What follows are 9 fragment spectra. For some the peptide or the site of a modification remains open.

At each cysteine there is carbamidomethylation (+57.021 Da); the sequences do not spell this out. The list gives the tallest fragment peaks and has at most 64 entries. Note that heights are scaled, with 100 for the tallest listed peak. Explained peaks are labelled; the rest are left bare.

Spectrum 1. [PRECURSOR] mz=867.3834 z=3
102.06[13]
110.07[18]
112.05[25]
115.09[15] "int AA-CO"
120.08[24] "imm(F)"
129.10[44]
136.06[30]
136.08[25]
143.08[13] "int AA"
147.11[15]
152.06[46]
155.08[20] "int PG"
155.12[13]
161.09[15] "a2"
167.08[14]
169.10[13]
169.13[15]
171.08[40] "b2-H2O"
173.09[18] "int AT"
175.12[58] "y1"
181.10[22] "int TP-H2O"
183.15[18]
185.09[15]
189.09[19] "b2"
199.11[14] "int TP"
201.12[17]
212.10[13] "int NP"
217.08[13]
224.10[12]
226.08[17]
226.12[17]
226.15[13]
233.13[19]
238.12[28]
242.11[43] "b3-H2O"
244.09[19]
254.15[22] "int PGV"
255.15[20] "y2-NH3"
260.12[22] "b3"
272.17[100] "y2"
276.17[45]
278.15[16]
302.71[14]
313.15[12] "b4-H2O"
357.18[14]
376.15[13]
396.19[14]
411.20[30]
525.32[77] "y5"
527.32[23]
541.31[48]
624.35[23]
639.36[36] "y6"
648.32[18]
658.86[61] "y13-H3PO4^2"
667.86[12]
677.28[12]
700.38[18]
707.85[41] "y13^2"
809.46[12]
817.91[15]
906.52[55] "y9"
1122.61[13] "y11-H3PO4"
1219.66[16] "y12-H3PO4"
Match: TSAATMS[Phospho]SNPGTPPFS[Phospho]PGLNPGVPR, very low, 35% / TSAATMSS[Phospho]NPGTPPFS[Phospho]PGLNPGVPR, very low, 25% / TSAATMSSNPGT[Phospho]PPFS[Phospho]PGLNPGVPR, very low, 15% / TSAAT[Phospho]MSSNPGTPPFS[Phospho]PGLNPGVPR, very low, 15%
Positional isomers that this scan does not fully resolve.
Protein: DUF1688-domain-containing protein (NCU01240, V5IMX0)
Protein positions: 48-72

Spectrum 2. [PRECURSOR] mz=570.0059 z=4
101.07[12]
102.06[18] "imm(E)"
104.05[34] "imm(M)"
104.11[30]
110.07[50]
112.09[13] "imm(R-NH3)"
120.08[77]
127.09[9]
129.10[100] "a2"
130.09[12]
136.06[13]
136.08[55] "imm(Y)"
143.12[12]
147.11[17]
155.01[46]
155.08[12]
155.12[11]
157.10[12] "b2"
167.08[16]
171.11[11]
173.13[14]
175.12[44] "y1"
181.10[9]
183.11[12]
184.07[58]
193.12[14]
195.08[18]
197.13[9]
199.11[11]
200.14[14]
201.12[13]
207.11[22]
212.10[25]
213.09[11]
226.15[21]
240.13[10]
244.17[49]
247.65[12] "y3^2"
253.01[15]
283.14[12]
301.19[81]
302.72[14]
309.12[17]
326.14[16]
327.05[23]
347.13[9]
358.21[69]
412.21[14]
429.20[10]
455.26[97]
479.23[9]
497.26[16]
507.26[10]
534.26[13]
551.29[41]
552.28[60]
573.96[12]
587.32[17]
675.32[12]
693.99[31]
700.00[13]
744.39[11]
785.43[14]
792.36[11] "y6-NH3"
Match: VGGMDNRSEES[Phospho]ILGEEYRR, very low, 35% / VGGMDNRS[Phospho]EESILGEEYRR, very low, 25%
Positional isomers that this scan does not fully resolve.

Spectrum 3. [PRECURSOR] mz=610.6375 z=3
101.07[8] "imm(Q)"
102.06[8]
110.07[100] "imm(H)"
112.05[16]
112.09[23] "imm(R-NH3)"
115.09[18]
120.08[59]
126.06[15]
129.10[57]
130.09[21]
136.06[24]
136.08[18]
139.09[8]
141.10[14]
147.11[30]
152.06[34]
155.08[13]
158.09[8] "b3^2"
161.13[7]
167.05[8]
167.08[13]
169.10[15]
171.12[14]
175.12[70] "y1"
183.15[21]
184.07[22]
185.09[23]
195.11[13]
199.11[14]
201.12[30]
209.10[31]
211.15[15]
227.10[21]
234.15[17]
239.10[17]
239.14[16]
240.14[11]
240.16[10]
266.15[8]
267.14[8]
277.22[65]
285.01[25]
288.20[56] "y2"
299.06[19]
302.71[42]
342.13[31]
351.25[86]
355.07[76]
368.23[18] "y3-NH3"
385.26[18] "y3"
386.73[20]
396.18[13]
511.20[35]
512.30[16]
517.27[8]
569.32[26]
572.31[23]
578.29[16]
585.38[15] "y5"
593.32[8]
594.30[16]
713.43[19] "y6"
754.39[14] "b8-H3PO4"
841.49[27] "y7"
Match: RASVSSPS[Phospho]HQQSIPLR, low, 45% / RASVSS[Phospho]PSHQQSIPLR, very low, 25% / RAS[Phospho]VSSPSHQQSIPLR, very low, 20% / RASVS[Phospho]SPSHQQSIPLR, very low, 10%
Positional isomers that this scan does not fully resolve.
Protein: Calcium-channel protein CCH1 (smco-1, Q7SCM1)
Protein positions: 11-26

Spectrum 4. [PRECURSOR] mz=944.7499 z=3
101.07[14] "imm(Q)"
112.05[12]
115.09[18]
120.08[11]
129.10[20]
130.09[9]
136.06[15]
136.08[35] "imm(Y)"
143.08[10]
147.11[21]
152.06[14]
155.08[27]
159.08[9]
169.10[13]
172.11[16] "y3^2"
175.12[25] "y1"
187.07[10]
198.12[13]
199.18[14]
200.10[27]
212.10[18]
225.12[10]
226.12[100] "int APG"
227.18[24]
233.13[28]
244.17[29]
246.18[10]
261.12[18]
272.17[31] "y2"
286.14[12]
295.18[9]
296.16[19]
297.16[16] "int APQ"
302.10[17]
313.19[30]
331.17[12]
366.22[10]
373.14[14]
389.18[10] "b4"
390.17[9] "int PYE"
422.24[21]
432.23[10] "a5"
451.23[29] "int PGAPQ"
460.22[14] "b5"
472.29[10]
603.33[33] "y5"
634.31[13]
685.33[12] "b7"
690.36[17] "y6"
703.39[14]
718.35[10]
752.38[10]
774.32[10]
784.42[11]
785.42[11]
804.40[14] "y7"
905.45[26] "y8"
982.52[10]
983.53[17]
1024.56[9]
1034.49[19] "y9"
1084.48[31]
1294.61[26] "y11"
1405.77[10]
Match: YAPGAPQPST[Phospho]PNYNPYETNSPYAPR, low, 60% / YAPGAPQPS[Phospho]TPNYNPYETNSPYAPR, very low, 25% / YAPGAPQPSTPNY[Phospho]NPYETNSPYAPR, very low, 10%
Positional isomers that this scan does not fully resolve.
Protein: COPII coat assembly protein sec16 (sec16, Q9HEC9)
Protein positions: 1610-1634

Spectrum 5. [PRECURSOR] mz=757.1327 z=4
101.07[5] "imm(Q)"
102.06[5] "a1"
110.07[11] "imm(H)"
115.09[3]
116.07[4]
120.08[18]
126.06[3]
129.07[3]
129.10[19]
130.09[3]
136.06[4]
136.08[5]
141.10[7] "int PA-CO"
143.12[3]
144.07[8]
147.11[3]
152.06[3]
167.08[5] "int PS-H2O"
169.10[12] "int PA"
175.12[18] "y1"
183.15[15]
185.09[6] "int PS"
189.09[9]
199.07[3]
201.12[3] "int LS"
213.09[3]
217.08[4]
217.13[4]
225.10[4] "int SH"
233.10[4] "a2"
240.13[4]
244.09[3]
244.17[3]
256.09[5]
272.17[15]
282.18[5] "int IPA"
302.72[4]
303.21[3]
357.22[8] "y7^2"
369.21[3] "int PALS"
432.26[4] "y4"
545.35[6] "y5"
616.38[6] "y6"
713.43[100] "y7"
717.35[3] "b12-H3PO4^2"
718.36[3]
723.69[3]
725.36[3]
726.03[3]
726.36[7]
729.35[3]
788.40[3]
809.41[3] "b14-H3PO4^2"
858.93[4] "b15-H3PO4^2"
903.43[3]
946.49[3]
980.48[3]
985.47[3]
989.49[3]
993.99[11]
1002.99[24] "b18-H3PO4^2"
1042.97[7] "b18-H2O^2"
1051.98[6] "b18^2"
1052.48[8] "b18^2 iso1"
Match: EMQQTS[Phospho]RPLSHRPSVSSNPIPALSVAR, very low, 25% / EMQQTSRPLS[Phospho]HRPSVSSNPIPALSVAR, very low, 25% / EMQQTSRPLSHRPS[Phospho]VSSNPIPALSVAR, very low, 20% / EMQQT[Phospho]SRPLSHRPSVSSNPIPALSVAR, very low, 15%
Positional isomers that this scan does not fully resolve.
Protein: C2H2-type domain-containing protein (NCU00073, Q7RX77)
Protein positions: 6-32

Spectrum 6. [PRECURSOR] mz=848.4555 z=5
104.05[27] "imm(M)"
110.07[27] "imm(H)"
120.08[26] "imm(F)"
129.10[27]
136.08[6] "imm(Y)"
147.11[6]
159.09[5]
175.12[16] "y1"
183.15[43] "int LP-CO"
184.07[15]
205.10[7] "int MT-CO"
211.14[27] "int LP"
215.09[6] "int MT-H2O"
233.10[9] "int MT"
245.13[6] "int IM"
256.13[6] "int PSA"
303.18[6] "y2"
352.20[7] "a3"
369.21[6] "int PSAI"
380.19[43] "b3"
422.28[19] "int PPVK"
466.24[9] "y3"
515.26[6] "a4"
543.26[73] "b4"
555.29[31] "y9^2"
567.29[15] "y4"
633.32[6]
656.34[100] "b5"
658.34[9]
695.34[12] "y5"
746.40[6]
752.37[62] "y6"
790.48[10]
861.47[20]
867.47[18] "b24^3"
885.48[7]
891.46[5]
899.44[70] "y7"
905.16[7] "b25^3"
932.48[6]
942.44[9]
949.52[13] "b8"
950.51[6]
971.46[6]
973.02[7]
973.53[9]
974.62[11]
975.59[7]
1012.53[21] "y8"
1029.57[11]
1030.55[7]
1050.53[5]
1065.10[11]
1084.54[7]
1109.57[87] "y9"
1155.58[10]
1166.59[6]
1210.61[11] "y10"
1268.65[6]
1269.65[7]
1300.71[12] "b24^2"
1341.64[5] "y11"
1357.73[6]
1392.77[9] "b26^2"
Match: [Acetyl]-SLHYLPPVKPSAIALGTIFNHATELAIMTPLFGQTYQR, high, 90%
Error: +0.3 ppm
Protein: DUF1761-domain-containing protein (NCU08949, V5IPL7)
Protein positions: 2-39

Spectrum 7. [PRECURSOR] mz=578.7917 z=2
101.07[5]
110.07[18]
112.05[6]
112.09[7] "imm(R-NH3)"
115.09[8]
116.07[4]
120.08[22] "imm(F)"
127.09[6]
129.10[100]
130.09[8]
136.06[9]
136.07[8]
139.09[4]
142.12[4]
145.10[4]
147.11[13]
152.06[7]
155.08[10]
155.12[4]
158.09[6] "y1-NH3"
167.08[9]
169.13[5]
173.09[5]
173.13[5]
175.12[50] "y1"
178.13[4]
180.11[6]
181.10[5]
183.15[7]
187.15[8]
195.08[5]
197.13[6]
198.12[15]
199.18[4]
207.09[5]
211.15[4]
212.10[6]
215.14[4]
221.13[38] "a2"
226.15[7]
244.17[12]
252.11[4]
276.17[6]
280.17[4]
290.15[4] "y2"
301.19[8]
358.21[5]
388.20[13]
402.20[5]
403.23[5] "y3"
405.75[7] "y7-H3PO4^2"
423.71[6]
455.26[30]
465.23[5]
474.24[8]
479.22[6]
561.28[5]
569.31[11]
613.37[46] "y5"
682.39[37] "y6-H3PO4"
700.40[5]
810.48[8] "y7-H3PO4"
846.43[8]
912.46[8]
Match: TFKS[Phospho]PIIDR, very high, 99%
Error: -0.1 ppm
Protein: Hydrolase (NCU05387, Q1K8H5)
Protein positions: 387-395

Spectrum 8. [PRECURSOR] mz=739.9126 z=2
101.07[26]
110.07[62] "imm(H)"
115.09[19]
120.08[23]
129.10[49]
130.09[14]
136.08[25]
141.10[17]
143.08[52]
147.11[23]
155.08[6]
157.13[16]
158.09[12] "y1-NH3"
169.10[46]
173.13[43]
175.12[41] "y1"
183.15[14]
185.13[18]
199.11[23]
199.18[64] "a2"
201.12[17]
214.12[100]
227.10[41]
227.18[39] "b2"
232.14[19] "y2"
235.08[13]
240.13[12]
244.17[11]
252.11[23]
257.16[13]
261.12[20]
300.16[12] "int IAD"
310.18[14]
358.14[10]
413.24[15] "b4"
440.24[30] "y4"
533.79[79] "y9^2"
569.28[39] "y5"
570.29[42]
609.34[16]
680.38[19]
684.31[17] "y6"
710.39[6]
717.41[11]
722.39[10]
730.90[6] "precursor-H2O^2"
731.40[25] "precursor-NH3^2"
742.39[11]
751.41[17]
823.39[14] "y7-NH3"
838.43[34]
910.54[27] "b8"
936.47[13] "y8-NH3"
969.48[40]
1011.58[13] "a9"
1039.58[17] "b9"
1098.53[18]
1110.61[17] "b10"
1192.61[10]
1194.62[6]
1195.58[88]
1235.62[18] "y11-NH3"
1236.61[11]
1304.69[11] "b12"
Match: LIADILRDEAHGR, high, 90%
Error: +7.1 ppm
Protein: ATP-dependent 6-phosphofructokinase (emp-3, Q7SI23)
Protein positions: 704-716

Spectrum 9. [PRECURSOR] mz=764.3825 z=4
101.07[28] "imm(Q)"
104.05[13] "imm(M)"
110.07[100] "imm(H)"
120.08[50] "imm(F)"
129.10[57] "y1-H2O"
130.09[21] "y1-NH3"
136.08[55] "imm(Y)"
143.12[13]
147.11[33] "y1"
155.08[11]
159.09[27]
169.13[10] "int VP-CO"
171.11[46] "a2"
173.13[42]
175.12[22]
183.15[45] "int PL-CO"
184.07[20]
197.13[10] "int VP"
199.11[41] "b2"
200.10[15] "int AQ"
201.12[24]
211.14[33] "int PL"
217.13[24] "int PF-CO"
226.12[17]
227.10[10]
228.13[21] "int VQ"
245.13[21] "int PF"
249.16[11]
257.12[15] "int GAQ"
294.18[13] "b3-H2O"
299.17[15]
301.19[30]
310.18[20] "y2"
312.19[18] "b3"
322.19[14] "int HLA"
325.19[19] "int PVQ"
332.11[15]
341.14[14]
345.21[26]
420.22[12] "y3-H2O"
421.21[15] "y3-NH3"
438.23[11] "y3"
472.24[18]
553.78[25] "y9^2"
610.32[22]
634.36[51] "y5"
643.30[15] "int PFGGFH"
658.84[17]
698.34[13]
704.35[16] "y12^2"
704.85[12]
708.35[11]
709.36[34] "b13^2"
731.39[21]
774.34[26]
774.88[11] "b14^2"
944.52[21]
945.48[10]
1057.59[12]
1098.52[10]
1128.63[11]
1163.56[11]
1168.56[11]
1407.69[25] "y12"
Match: TPLYDLHLAHGAQMVPFGGFHMPVQYK, high, 90%
Error: -1.2 ppm
Protein: Aminomethyltransferase (NCU02727, Q7SGC2)
Protein positions: 87-113

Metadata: organism=Neurospora crassa. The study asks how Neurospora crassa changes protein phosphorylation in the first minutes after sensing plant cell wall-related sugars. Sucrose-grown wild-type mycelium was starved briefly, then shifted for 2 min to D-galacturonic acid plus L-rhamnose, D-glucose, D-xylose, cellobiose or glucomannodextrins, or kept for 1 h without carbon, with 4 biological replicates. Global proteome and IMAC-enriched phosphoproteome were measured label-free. Digestion of the proteins employed trypsin. Recorded on Q Exactive.